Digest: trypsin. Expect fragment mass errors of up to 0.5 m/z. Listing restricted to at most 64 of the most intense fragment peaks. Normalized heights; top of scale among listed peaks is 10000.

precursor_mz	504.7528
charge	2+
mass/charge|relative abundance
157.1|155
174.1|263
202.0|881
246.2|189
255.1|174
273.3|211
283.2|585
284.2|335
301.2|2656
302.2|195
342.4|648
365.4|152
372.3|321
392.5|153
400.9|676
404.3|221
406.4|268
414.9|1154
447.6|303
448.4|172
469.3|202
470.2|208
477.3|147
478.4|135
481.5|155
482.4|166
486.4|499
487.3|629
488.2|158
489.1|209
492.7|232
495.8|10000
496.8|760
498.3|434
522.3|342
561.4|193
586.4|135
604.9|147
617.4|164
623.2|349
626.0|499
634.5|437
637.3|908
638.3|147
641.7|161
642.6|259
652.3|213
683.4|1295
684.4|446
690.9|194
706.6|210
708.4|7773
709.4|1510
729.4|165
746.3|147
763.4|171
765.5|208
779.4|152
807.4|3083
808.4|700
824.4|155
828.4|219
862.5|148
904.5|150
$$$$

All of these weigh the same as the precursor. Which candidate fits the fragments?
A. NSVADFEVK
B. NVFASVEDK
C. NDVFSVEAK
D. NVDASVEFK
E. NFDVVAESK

NSVADFEVK, choice A. The b and y ions that match come to 14 for A, 2 for B, 3 for C, 5 for D and 2 for E.

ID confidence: almost certain
Identified fragments:
ion	m/z
a2	174.1
b2	202.0
a3	273.3
b3-H2O	283.2
b3	301.2
b4	372.3
y7 2+	404.3
b5-H2O	469.3
b5-NH3	470.2
b5	487.3
b5 isotope	488.2
parent-H2O 2+	495.8
y4	522.3
y5	637.3
y5 isotope	638.3
y6	708.4
y6 isotope	709.4
y7	807.4
y7 isotope	808.4